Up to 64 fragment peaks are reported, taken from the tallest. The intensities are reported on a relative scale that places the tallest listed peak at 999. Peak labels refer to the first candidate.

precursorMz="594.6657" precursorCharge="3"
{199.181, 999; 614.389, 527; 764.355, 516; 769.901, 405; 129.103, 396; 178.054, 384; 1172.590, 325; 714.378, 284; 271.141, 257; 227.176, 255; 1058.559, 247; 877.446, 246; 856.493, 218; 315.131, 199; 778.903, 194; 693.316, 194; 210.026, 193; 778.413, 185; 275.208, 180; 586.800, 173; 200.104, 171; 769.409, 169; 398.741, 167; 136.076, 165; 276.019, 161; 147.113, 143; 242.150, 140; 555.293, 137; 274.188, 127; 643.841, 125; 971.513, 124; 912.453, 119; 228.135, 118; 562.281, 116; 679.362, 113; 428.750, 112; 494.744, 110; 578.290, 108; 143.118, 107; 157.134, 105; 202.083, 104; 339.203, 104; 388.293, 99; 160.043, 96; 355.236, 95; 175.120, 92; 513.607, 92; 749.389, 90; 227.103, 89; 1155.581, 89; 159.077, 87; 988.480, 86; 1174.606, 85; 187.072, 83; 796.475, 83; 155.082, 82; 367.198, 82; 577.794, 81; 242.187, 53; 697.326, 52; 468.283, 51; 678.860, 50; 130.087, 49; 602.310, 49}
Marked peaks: 147.113 -> y1 +K; 275.208 -> y2 +K; 388.293 -> y3 +I; 614.389 -> y5 +PE; 856.493 -> y8 +GGQ; 428.750 -> y8++; 971.513 -> y9 +D; 1058.559 -> y10 +S; 1172.590 -> y11 +N; 586.800 -> y11++; 678.860 -> y13++ +AI; 714.378 -> y14++ +A; 778.413 -> y15++ +Q; 227.176 -> b2 +II; 355.236 -> b3 +Q; 129.103 -> y1-H2O; 130.087 -> y1-NH3; 1155.581 -> y11-NH3; 577.794 -> y11-H2O++; 578.290 -> y11-NH3++; 769.409 -> y15-H2O++; 769.901 -> y15-NH3++; 199.181 -> a2; 200.104 -> internal-QA; 202.083 -> internal-NS; 227.103 -> internal-PE; 228.135 -> internal-IN; 242.150 -> internal-IQ; 242.187 -> internal-IK; 271.141 -> internal-QAA; 468.283 -> internal-PEIK
Call: IIQAAINSDGGQPEIKK
Confidence in the match: 0.99
Calculated mass: 1780.9683 Da; Precursor error: +3.9 ppm; Protein match: Histone-lysine N-methyltransferase 2A (KMT2A, Q03164); Location: 1733-1749; Organism: Homo sapiens; Observed mass: 1780.975 Da; Residues whose order the peaks leave open: A5-I6, G10-Q12, P13-E14

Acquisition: This one is from Homo sapiens. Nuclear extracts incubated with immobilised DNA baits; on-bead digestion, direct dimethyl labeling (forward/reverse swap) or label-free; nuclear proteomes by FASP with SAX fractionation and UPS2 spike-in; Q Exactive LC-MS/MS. The sample: treatment: SP1 motif DNA; method: label-free; reduction/alkylation: DTT and iodoacetamide. Cleavage enzyme: trypsin. For these spectra the fragmentation method was HCD.